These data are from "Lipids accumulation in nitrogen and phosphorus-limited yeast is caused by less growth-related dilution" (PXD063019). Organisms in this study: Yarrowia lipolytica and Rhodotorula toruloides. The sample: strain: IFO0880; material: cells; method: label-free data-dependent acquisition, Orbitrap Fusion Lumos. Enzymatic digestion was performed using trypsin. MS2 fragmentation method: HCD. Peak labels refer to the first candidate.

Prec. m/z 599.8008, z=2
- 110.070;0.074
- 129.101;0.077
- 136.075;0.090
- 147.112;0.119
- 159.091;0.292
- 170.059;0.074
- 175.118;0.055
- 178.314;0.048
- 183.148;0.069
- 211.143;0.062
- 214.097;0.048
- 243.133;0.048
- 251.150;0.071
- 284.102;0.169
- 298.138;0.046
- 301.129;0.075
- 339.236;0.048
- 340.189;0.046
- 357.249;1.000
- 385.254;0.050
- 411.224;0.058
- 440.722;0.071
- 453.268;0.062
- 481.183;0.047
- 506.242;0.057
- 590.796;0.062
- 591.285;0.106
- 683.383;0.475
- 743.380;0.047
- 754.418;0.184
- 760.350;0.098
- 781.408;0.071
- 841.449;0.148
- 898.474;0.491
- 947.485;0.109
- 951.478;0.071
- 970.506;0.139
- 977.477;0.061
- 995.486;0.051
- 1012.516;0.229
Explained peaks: 175.12 = y_1 +R | 385.25 = y_3 +PI | 683.38 = y_6 +PNS | 754.42 = y_7 +A | 841.45 = y_8 +S | 898.47 = y_9 +G | 1012.52 = y_10 +N | 301.13 = b_2 +WN | 995.49 = y_10-NH3 | 284.10 = b_2-NH3 | 590.80 = precursor-H2O^2+ | 591.29 = precursor-NH3^2+ | 183.15 = internal PI-CO | 211.14 = internal PI | 159.09 = imm W
Putative peptide: WNGSAPNSPIR (99%)
Calculated monoisotopic mass: 1197.5891 Da
Intensity explained: 48%
Bonds covered: 7 of 10
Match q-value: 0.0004
Source protein: Cell wall surface anchor family protein (FGENESH: predicted gene_12.136, A0A0K3CNQ7)
Residues: 238-248
Neutral mass: 1197.587 Da
Residues whose order the peaks leave open: P6-S8, P9-I10